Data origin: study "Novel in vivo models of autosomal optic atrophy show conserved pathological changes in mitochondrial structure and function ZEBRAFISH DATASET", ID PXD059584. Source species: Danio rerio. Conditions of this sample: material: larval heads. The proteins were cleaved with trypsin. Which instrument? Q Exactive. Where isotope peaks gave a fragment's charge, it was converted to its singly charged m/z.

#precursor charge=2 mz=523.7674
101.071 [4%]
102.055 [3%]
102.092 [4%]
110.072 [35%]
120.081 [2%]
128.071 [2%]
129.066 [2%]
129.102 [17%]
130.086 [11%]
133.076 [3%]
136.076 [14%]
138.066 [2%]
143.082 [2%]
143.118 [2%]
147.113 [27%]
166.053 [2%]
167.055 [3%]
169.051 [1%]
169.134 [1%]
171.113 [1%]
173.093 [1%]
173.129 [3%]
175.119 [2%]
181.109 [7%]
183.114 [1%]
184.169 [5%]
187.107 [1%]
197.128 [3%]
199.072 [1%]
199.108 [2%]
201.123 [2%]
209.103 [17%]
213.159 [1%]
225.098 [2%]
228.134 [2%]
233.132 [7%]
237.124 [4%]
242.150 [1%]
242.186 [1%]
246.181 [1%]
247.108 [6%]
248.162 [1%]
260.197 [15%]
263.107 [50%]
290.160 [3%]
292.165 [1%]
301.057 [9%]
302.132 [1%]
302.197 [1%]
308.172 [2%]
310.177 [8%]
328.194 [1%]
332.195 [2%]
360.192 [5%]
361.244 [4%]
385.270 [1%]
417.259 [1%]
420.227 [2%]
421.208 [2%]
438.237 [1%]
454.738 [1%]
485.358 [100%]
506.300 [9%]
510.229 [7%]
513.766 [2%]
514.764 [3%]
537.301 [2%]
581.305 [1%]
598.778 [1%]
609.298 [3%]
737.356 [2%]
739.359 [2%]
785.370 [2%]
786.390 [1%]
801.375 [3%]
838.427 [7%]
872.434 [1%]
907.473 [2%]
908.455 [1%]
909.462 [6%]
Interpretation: HAVSDVQYK
Match confidence: very high
Alternative assignments: none found
PTMs: none | Chemical formula: C46H71N13O15 | Theoretical neutral mass: 1045.5193 Da | Share of listed intensity explained: 39% | Cleavages seen: 7 of 8 | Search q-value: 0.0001 | Order not shown by the fragments: S4-D5
Ion assignments: immonium Q at 101.071, immonium H at 110.072, y1-18 at 129.102, y1-17 at 130.086, immonium Y at 136.076, y1 at 147.113, a2 at 181.109, b2 at 209.103, b3-18 at 290.160, y2-18 at 292.165, internal VSD at 302.132, b3 at 308.172, y2 at 310.177, y3-18 at 420.227, y3-17 at 421.208, y3 at 438.237, b5 at 510.229, precursor-18^2 at 514.764, y4 at 537.301, a6 at 581.305, b6 at 609.298, b7 at 737.356, y6 at 739.359, y7 at 838.427, y8 at 909.462